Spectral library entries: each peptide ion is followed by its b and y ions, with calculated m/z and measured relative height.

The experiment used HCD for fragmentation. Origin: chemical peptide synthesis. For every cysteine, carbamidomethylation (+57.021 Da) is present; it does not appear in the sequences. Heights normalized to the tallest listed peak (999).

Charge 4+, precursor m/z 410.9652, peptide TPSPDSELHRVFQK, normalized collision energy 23
147.113 60 y1+
199.108 688 b2+
286.140 82 b3+
309.856 255 y7+++
381.880 272 y9+++
383.193 110 b4+
407.738 459 y6++
452.574 995 y11+++
464.280 416 y7++
481.584 892 y12+++
513.935 999 y13+++
528.801 193 y8++
572.317 320 y9++
585.251 115 b6+
629.831 266 y10++
678.357 488 y11++
714.294 92 b7+
721.873 172 y12++

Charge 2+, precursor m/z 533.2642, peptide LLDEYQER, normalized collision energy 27
175.119 32 y1+
227.175 211 b2+
298.145 2 y4++
304.162 26 y2+
342.202 60 b3+
362.667 1 y5++
420.180 7 y6++
432.220 56 y3+
471.245 15 b4+
476.722 30 y7++
595.283 142 y4+
634.308 3 b5+
724.326 149 y5+
762.367 1 b6+
839.353 999 y6+
891.409 1 b7+
952.437 149 y7+

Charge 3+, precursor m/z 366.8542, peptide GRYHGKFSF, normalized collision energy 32
166.086 999 y1+
189.100 150 b3++
214.130 398 b2+
253.118 222 y2+
257.630 289 b4++
286.140 176 b5++
350.188 770 b6++
361.685 37 y6++
377.193 177 b3+
400.187 27 y3+
423.722 564 b7++
443.216 12 y7++
467.238 197 b8++
514.252 440 b4+
528.282 27 y4+
571.274 542 b5+
585.303 99 y5+
699.369 283 b6+

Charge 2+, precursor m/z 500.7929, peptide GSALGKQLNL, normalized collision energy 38
132.102 839 y1+
145.061 798 b2+
216.098 920 b3+
246.145 689 y2+
308.195 22 y5++
321.682 31 b7++
329.182 379 b4+
359.229 71 y3+
378.224 30 b8++
386.203 216 b5+
393.248 39 y7++
487.287 161 y4+
514.298 228 b6+
615.382 223 y5+
642.357 887 b7+
672.404 999 y6+
755.441 284 b8+
785.488 185 y7+
856.525 31 y8+
869.484 65 b9+

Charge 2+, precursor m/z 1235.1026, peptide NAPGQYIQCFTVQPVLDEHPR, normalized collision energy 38
175.119 175 y1+
186.087 99 b2+
272.172 282 y2+
283.140 999 b3+
409.231 286 y3+
538.273 635 y4+
631.283 20 b6+
653.300 117 y5+
766.384 92 y6+
865.453 21 y7+
962.505 410 y8+
1090.564 136 y9+
1189.632 86 y10+
1290.680 158 y11+
1437.749 104 y12+
1597.779 92 y13+
1725.838 57 y14+
1838.922 21 y15+

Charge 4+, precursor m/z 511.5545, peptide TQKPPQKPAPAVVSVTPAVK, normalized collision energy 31
147.113 70 y1+
159.113 137 y3++
207.639 25 y4++
230.114 675 b2+
246.181 95 y2+
317.218 35 y3+
358.208 139 b3+
358.542 19 b10+++
382.221 89 b11+++
400.747 16 y8++
414.271 590 y4+
455.261 28 b4+
477.277 14 b14+++
488.782 61 b9++
515.319 402 y5+
537.309 44 b10++
572.827 352 b11++
614.387 268 y6+
622.362 360 b12++
671.896 35 b13++
680.373 51 b6+
701.419 999 y7+
715.412 26 b14++
800.488 274 y8+
899.556 19 y9+
907.549 18 y18++
976.557 32 b9+

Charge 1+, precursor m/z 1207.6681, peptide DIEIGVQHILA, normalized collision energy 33
203.139 13 y2+
229.118 123 b2+
358.161 392 b3+
453.282 359 y4+
471.245 141 b4+
528.266 394 b5+
581.341 134 y5+
627.335 329 b6+
680.409 26 y6+
737.430 102 y7+
755.393 173 b7+
850.515 81 y8+
892.452 999 b8+
979.557 39 y9+
1005.536 591 b9+
1092.641 32 y10+
1118.620 246 b10+

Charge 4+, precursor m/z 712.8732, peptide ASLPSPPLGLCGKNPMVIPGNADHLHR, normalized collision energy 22
159.076 25 b2+
175.119 21 y1+
272.160 35 b3+
369.213 19 b4+
456.245 15 b5+
486.254 15 y13+++
508.755 109 y9++
562.321 13 y4+
565.297 21 y10++
677.348 22 y5+
680.351 21 y12++
696.019 14 y19+++
728.878 29 y13++
798.416 244 y22+++
827.427 71 y23+++
859.777 626 y24+++
860.450 999 b17++
862.428 17 y7+
897.472 22 y25+++
1016.502 91 y9+

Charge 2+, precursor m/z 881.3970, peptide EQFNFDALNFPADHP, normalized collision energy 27
116.071 39 y1+
253.130 156 y2+
258.108 487 b2+
368.156 61 y3+
405.177 126 b3+
439.194 91 y4+
519.220 67 b4+
536.246 999 y5+
666.288 98 b5+
683.315 417 y6+
752.846 38 y13++
797.358 562 y7+
910.442 430 y8+
981.479 527 y9+
1079.479 78 b9+
1096.506 678 y10+
1226.548 123 b10+
1243.574 346 y11+
1357.617 254 y12+
1504.686 234 y13+

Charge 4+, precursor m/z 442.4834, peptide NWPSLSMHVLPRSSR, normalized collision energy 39
169.100 999 y4+++
175.119 413 y1+
262.151 19 y2+
272.168 14 y7+++
301.130 19 b2+
301.672 71 y5++
317.854 61 y8+++
349.183 49 y3+
358.214 135 y6++
390.545 25 y10+++
407.748 136 y7++
476.278 358 y8++
541.798 153 y9++
585.314 655 y10++
602.337 105 y5+
641.856 214 y11++
685.372 391 y12++
715.421 85 y6+
814.489 63 y7+
951.548 20 y8+

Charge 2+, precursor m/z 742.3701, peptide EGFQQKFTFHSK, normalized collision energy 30
147.113 166 y1+
187.071 179 b2+
234.145 936 y2+
334.140 217 b3+
371.204 686 y3+
462.198 198 b4+
518.272 322 y4+
575.804 133 y9++
590.257 64 b5+
619.320 516 y5+
625.801 320 b10++
649.338 495 y10++
669.317 468 b11++
677.849 570 y11++
718.352 58 b6+
766.388 999 y6+
865.420 213 b7+
894.483 689 y7+
966.468 75 b8+
1022.542 547 y8+
1113.536 240 b9+
1150.600 174 y9+
1250.595 290 b10+